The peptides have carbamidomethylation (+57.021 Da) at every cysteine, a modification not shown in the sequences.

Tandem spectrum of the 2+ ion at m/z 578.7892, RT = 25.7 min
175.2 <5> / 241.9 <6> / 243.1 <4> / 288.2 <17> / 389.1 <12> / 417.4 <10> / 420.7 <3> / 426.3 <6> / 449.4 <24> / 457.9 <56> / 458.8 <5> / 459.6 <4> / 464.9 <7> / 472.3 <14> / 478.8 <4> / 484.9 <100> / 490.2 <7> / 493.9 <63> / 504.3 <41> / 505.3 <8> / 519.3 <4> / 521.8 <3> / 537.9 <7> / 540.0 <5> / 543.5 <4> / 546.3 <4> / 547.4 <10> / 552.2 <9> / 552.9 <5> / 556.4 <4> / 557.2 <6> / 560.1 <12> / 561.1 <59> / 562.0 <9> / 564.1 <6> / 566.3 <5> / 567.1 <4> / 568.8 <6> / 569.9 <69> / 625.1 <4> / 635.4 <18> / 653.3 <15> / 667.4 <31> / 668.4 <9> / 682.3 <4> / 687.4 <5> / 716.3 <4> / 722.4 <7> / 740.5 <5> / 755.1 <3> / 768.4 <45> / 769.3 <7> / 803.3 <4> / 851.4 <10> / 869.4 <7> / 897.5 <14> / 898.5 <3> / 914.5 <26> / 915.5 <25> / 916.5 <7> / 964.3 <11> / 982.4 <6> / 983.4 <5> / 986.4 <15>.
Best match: GLAM[Oxidation]TYSELR (99%)
Modifications: oxidation on M4
Backbone bonds with an ion: 8 of 9
Neutral mass: 1155.564 Da
Labelled peaks:
175.2 <5> y1 / 241.9 <6> ? / 243.1 <4> ? / 288.2 <17> y2 / 389.1 <12> b4 / 417.4 <10> y3 / 420.7 <3> ? / 426.3 <6> ? / 449.4 <24> y7-H2O++ / 457.9 <56> ? / 458.8 <5> ? / 459.6 <4> ? / 464.9 <7> ? / 472.3 <14> b5-H2O / 478.8 <4> ? / 484.9 <100> y8-H2O++ / 490.2 <7> b5 / 493.9 <63> y8++ / 504.3 <41> y4 / 505.3 <8> y4 iso1 / 519.3 <4> ? / 521.8 <3> ? / 537.9 <7> ? / 540.0 <5> ? / 543.5 <4> ? / 546.3 <4> ? / 547.4 <10> ? / 552.2 <9> ? / 552.9 <5> ? / 556.4 <4> ? / 557.2 <6> ? / 560.1 <12> ? / 561.1 <59> ? / 562.0 <9> ? / 564.1 <6> ? / 566.3 <5> ? / 567.1 <4> ? / 568.8 <6> ? / 569.9 <69> prec-H2O++ / 625.1 <4> ? / 635.4 <18> b6-H2O / 653.3 <15> b6 / 667.4 <31> y5 / 668.4 <9> y5 iso1 / 682.3 <4> ? / 687.4 <5> ? / 716.3 <4> ? / 722.4 <7> b7-H2O / 740.5 <5> b7 / 755.1 <3> ? / 768.4 <45> y6 / 769.3 <7> y6 iso1 / 803.3 <4> ? / 851.4 <10> b8-H2O / 869.4 <7> b8 / 897.5 <14> y7-H2O / 898.5 <3> y7-H2O iso1 / 914.5 <26> ? / 915.5 <25> y7 / 916.5 <7> y7 iso1 / 964.3 <11> ? / 982.4 <6> b9 / 983.4 <5> b9 iso1 / 986.4 <15> y8.

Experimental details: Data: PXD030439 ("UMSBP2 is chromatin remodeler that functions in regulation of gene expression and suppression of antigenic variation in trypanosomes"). The sample analysed here came from Trypanosoma brucei. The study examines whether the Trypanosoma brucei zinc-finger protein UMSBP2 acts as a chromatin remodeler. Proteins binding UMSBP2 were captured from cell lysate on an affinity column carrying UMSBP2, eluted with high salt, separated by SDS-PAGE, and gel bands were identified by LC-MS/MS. Recorded for this sample: material: cell lysate; treatment: affinity pull-down with TbUMSBP2 bait; extract: high-salt eluate, SDS-PAGE gel band, tryptic digest. Digested with trypsin. Precursors were fragmented using CID; instrument: LTQ Orbitrap. Fragment m/z values are accurate only to about 0.5.